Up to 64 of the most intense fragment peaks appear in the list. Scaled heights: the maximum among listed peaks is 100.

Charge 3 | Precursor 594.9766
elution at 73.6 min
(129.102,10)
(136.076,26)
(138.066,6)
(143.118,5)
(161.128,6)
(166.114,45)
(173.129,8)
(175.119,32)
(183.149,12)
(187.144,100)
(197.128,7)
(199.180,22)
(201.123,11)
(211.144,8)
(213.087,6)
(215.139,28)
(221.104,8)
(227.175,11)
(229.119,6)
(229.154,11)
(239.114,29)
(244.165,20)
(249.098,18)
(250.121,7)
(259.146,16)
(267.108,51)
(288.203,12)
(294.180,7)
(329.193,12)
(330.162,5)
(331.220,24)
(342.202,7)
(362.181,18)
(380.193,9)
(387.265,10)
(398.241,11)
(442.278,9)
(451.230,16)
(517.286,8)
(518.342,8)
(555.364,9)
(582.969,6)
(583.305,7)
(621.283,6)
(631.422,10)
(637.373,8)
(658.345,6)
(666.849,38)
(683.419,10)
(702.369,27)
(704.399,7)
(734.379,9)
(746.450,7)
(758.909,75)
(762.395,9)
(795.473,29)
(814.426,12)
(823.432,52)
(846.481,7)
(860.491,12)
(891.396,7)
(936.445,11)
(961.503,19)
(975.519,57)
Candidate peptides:
#1 HELAPLTLFEDADRR | secure
PTMs: none; Molecular formula: C78H123N23O25; Calculated mass: 1781.9060 Da; Precursor mass error: +1.1 ppm; Cleavages seen: 7 of 14; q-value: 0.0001; Protein: Heat-shock protein (GL50803_0016412, A8BQB8); Protein positions: 799-813; Species: Giardia intestinalis; Neutral mass: 1781.908 Da; Order not shown by the fragments: P5-D11, A12-D13
Annotated peaks:
175.119  y1
331.220  y2
166.114  y2 2+
517.286  y4
259.146  y4 2+
666.849  y11 2+
702.369  y12 2+
758.909  y13 2+
823.432  y14 2+
267.108  b2
380.193  b3
451.230  b4
891.396  y7-NH3
814.426  y14-H2O 2+
249.098  b2-H2O
362.181  b3-H2O
239.114  a2
183.149  int(PL-CO)
187.144  int(LT-CO)
197.128  int(LT-H2O)
211.144  int(PL)
215.139  int(LT)

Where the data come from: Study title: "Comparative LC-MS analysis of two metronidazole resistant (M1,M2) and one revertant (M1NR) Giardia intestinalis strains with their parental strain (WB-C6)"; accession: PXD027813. This one is from Giardia lamblia ATCC 50803. The sample: material: trophozoite cells; medium: TYI-S-33; strain: WB-C6; genotype: parental, metronidazole sensitive. Protein digestion was performed with trypsin. The spectra come from Q Exactive Plus, and fragmentation was by HCD.